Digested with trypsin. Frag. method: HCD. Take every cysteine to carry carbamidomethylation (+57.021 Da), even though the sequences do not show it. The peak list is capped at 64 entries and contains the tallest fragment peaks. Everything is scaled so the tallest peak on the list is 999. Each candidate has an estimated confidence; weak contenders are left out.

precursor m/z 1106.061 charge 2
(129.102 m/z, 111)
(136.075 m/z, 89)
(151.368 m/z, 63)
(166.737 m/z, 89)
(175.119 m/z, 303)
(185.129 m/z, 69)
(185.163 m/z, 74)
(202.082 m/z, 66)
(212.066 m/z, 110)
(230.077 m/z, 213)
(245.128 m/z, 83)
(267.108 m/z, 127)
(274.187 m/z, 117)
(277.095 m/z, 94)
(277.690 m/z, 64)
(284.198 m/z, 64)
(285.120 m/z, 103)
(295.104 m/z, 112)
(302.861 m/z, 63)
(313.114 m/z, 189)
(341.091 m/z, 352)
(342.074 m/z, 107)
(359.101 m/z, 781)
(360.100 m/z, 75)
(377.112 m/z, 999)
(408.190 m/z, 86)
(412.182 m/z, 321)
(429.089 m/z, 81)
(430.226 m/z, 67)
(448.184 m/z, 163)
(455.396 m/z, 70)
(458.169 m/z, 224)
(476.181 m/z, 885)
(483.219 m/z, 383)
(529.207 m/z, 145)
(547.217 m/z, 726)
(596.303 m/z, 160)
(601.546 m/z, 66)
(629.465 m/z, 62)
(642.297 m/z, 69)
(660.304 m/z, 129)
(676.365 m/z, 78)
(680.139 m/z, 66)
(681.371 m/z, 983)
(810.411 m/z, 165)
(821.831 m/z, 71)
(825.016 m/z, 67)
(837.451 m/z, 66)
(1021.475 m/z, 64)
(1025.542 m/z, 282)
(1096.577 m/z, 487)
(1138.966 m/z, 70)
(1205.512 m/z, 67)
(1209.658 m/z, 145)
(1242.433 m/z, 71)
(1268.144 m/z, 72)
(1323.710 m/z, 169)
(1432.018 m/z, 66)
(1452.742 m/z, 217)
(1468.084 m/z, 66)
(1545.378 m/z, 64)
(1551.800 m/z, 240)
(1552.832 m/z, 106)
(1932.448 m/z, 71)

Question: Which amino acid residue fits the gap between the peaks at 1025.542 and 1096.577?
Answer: With a residue mass of 71.037, alanine (A) matches the gap of 71.035.

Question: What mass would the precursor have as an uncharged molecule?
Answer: Neutral mass: 2210.107 Da; formula: (m/z − 1.00728) × 2.

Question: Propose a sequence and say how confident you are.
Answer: [Carbamyl]-N[Deamidated]SMVALVENLASKEPFYVR - very strong

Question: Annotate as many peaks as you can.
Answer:
136.075 immonium Y
175.119 y1
185.129 internal-AL
245.128 internal-PF
274.187 y2
284.198 internal-VAL
359.101 b3-H2O
377.112 b3
408.190 internal-PFY
448.184 a4
458.169 b4-H2O
476.181 b4
529.207 b5-H2O
547.217 b5
642.297 b6-H2O
660.304 b6
681.371 y5
810.411 y6
1025.542 y8
1096.577 y9
1209.658 y10
1323.710 y11
1452.742 y12
1551.800 y13

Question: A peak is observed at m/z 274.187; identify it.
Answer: The ion at m/z 274.187 is y2, corresponding to the last 2 residues (VR), charge 1+.

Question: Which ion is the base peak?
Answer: m/z 377.112 corresponds to b3, i.e. the first 3 residues (NSM), charge 1+.

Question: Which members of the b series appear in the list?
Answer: b3, b4, b5 and b6.